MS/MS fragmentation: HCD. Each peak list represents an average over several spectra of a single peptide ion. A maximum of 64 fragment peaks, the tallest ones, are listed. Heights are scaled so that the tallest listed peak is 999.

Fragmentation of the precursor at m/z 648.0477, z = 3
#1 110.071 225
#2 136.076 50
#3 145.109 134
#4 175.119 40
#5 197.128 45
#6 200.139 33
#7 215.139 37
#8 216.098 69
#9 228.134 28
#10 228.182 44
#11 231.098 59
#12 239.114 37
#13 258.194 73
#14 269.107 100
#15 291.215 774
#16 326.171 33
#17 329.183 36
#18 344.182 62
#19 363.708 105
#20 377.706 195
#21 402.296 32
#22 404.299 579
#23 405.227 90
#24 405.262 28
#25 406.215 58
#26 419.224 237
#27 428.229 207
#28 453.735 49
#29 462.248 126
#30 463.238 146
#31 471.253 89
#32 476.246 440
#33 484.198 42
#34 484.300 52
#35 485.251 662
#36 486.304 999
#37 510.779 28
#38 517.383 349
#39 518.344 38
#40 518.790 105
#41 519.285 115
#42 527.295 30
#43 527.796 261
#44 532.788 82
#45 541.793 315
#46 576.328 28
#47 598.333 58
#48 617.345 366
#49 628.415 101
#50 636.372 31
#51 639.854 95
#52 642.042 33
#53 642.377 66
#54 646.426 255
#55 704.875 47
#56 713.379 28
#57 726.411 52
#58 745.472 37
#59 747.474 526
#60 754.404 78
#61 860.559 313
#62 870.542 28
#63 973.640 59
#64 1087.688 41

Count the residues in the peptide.
14 residues in total.

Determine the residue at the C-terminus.
It is lysine (K).

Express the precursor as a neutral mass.
1941.121 Da, from (m/z − 1.00728) × 3.

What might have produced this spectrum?
(+144.10)-LLDMHTNILTELIK(+144.10) [0.99]

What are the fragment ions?
110.071: immonium H
145.109: intact tag
197.128: internal LT-H2O
200.139: internal NI-CO
215.139: internal LT
216.098: internal TN
228.134: internal NI
231.098: internal TE
239.114: internal HT
258.194: b1
269.107: internal MH
291.215: y1
326.171: internal LTE-H2O
329.183: internal TNI
344.182: internal LTE
377.706: b5++
404.299: y2
419.224: b6-H2O++
428.229: b6++
476.246: b7-H2O++
484.198: internal MHTN
485.251: b7++
486.304: b3
517.383: y3
532.788: b8-H2O++
541.793: b8++
598.333: b9++
617.345: b4
628.415: y4-H2O
639.854: b10-H2O++
642.042: prec-H2O+++
642.377: prec-NH3+++
646.426: y4
713.379: b11++
726.411: a5
747.474: y5
754.404: b5
860.559: y6
973.640: y7
1087.688: y8

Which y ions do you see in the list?
y1, y2, y3, y4, y5, y6, y7 and y8.